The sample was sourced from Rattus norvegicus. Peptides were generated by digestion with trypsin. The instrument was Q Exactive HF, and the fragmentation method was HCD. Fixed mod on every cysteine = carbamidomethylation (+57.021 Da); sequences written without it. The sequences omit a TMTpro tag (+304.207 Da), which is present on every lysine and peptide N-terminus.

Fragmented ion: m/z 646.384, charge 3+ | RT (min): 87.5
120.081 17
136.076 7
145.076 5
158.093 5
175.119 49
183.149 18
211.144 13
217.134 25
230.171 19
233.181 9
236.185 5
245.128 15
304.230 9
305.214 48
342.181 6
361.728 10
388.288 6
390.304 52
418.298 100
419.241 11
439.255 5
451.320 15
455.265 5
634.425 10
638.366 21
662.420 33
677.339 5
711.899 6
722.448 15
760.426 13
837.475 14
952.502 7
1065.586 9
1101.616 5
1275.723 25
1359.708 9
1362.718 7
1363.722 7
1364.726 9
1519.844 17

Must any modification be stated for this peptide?
Nope.

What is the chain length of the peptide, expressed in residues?
Residues: 11.

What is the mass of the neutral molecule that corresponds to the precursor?
Neutral mass: 1936.130 Da; formula: (m/z − 1.00728) × 3.

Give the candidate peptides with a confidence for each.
{"LPFPIIDDKDR": "confident, 99%"}

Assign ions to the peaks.
175.119 -> y(1); 722.448 -> y(3); 361.728 -> y(3)(2+); 837.475 -> y(4); 419.241 -> y(4)(2+); 952.502 -> y(5); 1065.586 -> y(6); 1275.723 -> y(8); 638.366 -> y(8)(2+); 711.899 -> y(9)(2+); 1519.844 -> y(10); 760.426 -> y(10)(2+); 418.298 -> b(1); 662.420 -> b(3); 158.093 -> y(1)-NH3; 390.304 -> a(1); 634.425 -> a(3); 183.149 -> internal PI-CO; 211.144 -> internal PI; 217.134 -> internal PF-CO; 245.128 -> internal PF; 342.181 -> internal PFP; 439.255 -> internal PIID; 455.265 -> internal PFPI; 120.081 -> imm. F; 305.214 -> cleaved tag

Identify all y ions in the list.
y1, y3, y4, y5, y6, y8, y9 and y10.

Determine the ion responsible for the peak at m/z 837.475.
Ion y(4) is the peak at m/z 837.475: the last 4 residues (DKDR), charge 1+.